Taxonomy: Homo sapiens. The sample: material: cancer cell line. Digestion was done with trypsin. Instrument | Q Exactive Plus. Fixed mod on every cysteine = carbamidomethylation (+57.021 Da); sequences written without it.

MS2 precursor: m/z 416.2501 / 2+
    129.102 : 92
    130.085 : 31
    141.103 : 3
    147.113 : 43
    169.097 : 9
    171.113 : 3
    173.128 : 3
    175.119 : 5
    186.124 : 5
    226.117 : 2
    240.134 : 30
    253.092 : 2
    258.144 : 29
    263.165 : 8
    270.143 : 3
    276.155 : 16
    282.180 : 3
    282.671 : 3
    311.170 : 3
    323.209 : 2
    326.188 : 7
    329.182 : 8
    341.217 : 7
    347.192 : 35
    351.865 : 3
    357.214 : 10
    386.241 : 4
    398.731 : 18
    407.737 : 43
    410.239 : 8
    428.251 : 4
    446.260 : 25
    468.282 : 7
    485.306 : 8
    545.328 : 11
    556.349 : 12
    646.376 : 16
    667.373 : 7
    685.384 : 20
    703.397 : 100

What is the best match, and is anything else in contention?
KGTVVAEK
Match confidence: very high

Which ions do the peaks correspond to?
703.397 -> y7; 129.102 -> y1-H2O; 407.737 -> precursor-NH3^2; 147.113 -> y1; 347.192 -> y3; 130.085 -> y1-NH3; 258.144 -> y2-H2O; 446.260 -> y4; 685.384 -> b7; 646.376 -> y6; 276.155 -> y2; 556.349 -> b6; 545.328 -> y5; 357.214 -> int GTVV; 169.097 -> b2-NH3; 329.182 -> y3-H2O; 485.306 -> b5; 468.282 -> b5-NH3; 667.373 -> b7-H2O; 186.124 -> b2; 428.251 -> y4-H2O; 386.241 -> b4; 270.143 -> b3-NH3; 171.113 -> int VA

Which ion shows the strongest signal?
The peak at m/z 703.397 comes from y7, that is, the last 7 residues (GTVVAEK), charge 1+.

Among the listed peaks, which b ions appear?
b2, b4, b5, b6 and b7.